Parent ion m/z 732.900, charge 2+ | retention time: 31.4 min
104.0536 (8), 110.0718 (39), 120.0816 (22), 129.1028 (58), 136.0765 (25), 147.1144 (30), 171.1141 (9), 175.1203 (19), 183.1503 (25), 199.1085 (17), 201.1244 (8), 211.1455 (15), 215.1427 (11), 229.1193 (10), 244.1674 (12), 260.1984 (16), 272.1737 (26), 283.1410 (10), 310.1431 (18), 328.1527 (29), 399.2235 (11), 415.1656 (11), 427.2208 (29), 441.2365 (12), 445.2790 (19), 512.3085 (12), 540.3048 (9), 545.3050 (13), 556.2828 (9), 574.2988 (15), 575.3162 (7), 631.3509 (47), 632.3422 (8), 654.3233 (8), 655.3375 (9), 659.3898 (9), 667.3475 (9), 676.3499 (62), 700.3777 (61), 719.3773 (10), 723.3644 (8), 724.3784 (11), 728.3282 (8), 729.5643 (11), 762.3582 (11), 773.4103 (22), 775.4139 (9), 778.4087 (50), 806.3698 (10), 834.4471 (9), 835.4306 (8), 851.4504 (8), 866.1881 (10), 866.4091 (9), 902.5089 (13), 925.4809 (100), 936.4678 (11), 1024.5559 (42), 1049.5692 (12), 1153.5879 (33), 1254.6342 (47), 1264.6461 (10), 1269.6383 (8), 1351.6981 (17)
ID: IPTEVFFGEGQLK, 0.90
PTMs: none
Calculated monoisotopic mass: 1463.7660 Da
Explained intensity: 61%
Bonds covered: 10 of 12
From protein: Alcohol dehydrogenase, iron-type, conserved site (DEACI_0748, A0A8S0W1X7)
Protein positions: 8-20
Precursor neutral mass: 1463.785 Da
Order not shown by the fragments: G8-E9, G10-Q11
Assigned peaks: 120.0816 [immonium F], 129.1028 [y1-H2O], 147.1144 [y1], 171.1141 [PT-CO internal], 183.1503 [a2], 199.1085 [PT internal], 201.1244 [EV-CO internal], 211.1455 [b2], 229.1193 [EV internal], 260.1984 [y2], 310.1431 [PTE-H2O internal], 328.1527 [PTE internal], 427.2208 [PTEV internal], 441.2365 [b4], 445.2790 [y4], 512.3085 [a5], 540.3048 [b5], 631.3509 [y6], 667.3475 [y12-H2O²⁺], 676.3499 [y12²⁺], 724.3784 [precursor-NH3²⁺], 778.4087 [y7], 834.4471 [b7], 925.4809 [y8], 1024.5559 [y9], 1153.5879 [y10], 1254.6342 [y11], 1351.6981 [y12]

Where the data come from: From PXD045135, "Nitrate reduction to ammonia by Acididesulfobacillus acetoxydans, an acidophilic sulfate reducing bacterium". Sample source (organism): Acididesulfobacillus acetoxydans. The sample: strain: DSM 29876; material: cells; medium: anoxic basal medium with glycerol and yeast extract; time: mid-exponential phase; treatment: nitrate as electron acceptor (20 mM nitrate). Cleavage enzyme: trypsin. Instrument: Orbitrap Exploris 480; fragmentation: HCD.